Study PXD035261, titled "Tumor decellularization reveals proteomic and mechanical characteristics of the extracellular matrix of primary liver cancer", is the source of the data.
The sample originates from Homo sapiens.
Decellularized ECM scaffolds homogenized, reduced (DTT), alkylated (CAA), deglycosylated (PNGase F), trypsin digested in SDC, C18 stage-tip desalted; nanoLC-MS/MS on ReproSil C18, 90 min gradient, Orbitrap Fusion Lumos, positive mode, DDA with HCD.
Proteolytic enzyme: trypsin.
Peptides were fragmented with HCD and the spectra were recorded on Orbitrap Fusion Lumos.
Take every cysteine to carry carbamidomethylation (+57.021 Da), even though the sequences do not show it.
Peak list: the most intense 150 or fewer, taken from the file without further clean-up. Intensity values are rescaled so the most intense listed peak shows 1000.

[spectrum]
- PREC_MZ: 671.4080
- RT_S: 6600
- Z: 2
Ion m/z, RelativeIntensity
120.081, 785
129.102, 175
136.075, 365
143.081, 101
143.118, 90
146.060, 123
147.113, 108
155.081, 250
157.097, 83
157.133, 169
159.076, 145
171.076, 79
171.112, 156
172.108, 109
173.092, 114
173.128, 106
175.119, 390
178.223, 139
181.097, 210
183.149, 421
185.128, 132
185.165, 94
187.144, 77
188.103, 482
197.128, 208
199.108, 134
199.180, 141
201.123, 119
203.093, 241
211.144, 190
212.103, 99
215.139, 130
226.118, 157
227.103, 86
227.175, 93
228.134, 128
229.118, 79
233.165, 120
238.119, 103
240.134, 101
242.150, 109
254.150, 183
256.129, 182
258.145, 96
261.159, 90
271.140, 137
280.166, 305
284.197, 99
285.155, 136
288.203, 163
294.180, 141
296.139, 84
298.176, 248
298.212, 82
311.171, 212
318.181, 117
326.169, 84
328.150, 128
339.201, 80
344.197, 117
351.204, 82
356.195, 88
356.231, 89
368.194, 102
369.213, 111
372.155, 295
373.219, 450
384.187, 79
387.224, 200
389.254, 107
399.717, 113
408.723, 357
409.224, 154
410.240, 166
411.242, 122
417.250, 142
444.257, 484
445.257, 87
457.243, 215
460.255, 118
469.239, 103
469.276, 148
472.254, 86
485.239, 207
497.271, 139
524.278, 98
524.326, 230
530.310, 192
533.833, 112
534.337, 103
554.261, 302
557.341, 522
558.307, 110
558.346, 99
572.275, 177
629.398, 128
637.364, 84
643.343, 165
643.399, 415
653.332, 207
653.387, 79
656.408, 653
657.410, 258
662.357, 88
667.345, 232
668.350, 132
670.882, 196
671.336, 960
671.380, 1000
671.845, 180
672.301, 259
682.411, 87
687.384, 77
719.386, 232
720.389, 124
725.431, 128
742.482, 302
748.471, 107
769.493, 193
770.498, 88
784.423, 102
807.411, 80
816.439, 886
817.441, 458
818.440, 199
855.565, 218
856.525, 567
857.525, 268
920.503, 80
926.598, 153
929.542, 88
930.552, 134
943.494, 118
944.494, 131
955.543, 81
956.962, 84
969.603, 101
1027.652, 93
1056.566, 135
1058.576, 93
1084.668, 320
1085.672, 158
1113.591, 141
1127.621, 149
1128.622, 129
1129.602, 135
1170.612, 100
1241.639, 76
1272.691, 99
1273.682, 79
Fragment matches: 175.12 y1, 629.40 y5, 742.48 y6, 855.57 y7, 926.60 y8, 1027.65 y9, 1084.67 y10, 159.08 b2, 258.15 b3, 955.54 b10, 533.83 y10-H2O(2+), 240.13 b3-H2O, 469.24 b6-H2O, 534.34 y10-H2O(2+)+i, 1085.67 y10+i
Top candidate: SAVGTAILLELVR, 90%
Mods: none
Molecular formula: C60H108N16O18
Calculated mass: 1340.8028 Da
Error: -1.0 ppm
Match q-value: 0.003